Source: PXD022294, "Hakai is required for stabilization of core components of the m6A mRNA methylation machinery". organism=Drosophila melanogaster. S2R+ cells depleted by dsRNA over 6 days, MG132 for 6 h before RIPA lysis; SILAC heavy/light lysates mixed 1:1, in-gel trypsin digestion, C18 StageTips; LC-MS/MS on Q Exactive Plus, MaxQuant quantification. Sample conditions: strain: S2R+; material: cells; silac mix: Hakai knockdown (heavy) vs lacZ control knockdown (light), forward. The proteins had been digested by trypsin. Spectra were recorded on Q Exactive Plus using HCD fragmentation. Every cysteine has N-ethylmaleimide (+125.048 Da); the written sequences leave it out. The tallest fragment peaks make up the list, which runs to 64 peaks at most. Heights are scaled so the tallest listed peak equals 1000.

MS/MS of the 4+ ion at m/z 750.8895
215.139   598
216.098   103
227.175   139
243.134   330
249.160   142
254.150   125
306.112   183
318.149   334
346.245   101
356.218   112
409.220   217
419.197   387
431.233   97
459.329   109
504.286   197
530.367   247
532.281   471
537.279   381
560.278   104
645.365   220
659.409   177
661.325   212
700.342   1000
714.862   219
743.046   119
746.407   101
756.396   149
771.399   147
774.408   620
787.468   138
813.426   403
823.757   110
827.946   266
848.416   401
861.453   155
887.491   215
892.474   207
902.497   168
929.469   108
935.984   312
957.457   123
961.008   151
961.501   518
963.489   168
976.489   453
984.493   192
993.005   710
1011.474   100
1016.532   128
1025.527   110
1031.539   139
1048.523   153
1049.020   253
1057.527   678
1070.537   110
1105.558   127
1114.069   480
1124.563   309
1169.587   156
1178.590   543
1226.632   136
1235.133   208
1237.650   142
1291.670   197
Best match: ITGM[Oxidation]LLEIENSELLHM[Oxidation]IEDQEALKAK - confident, 99%
Modifications: oxidation on M4 and oxidation on M16
Molecular formula: C129H218N32O45S2
Theoretical neutral mass: 2999.5195 Da
Precursor mass error: +3.1 ppm
Cleavages seen: 19 of 25
Order taken from the database: I1-T2, G3-M4, H15-I17, K24-K26
Identified fragments: {"b2": 215.139, "internal-LL": 227.175, "internal-LE": 243.134, "b3-H2O": 254.150, "internal-TGM[Oxidation]": 306.112, "internal-GM[Oxidation]L": 318.149, "y3": 346.245, "internal-LLE": 356.218, "b4": 419.197, "internal-GM[Oxidation]LL": 431.233, "y4": 459.329, "a5": 504.286, "y5": 530.367, "b5": 532.281, "b6": 645.365, "y6": 659.409, "y12 2+": 714.862, "y19 3+": 743.046, "b7-H2O": 756.396, "y13 2+": 771.399, "b7": 774.408, "y7": 787.468, "y21 3+": 823.757, "y14 2+": 827.946, "y22 3+": 861.453, "b8": 887.491, "y15 2+": 892.474, "y8": 902.497, "y24 3+": 929.469, "y16 2+": 935.984, "y17-CH4SO 2+": 961.008, "b17-H2O 2+": 976.489, "y17-NH3 2+": 984.493, "y17 2+": 993.005, "b9": 1016.532, "y18-CH4SO 2+": 1025.527, "y9": 1031.539, "y18-H2O 2+": 1048.523, "y18-NH3 2+": 1049.020, "y18 2+": 1057.527, "y19-NH3 2+": 1105.558, "y19 2+": 1114.069, "y20-H2O 2+": 1169.587, "y20 2+": 1178.590, "y21 2+": 1235.133}